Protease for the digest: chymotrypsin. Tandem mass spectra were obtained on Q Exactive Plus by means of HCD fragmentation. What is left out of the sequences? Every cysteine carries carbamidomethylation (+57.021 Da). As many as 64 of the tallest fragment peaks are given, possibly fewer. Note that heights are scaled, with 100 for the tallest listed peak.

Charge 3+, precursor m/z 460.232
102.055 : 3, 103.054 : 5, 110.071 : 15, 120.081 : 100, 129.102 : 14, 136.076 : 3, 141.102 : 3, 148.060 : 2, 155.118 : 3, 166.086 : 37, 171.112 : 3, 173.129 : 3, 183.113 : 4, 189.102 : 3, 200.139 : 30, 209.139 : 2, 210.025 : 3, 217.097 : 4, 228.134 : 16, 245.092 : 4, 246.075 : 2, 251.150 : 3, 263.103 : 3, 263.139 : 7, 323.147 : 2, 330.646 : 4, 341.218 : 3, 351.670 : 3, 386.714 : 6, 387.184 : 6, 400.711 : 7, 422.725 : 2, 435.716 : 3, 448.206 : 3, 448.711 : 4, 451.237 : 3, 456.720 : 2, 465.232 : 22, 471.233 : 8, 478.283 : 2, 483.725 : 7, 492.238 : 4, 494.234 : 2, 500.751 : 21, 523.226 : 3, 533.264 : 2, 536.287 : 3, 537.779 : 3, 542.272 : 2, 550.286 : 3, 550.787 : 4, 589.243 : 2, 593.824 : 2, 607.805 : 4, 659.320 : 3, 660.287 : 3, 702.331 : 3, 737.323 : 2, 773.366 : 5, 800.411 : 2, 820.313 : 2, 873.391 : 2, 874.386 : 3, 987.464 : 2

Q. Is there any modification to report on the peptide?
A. Nope.

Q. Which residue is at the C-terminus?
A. F = phenylalanine.

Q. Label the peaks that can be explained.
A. y1 (166.086), b2 (228.134), b3 (341.218), b7 (800.411), b7^2+ (400.711), b8^2+ (465.232), b9^2+ (500.751), b10^2+ (550.286), y2-NH3 (263.103), b8-NH3^2+ (456.720), b9-NH3^2+ (492.238), a2 (200.139), int(AV) (171.112), int(IH) (251.150), int(HGQ) (323.147), Imm-E (102.055), Imm-H (110.071), Imm-F (120.081)

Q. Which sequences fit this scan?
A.
#1 NIIHGQHEAVNF | very strong, 99%

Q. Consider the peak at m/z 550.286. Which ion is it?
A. The identity of the m/z 550.286 peak is b10^2+: the first 10 residues (NIIHGQHEAV), charge 2+.

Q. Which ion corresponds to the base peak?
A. For m/z 120.081, the assignment is Imm-F: the immonium ion of phenylalanine.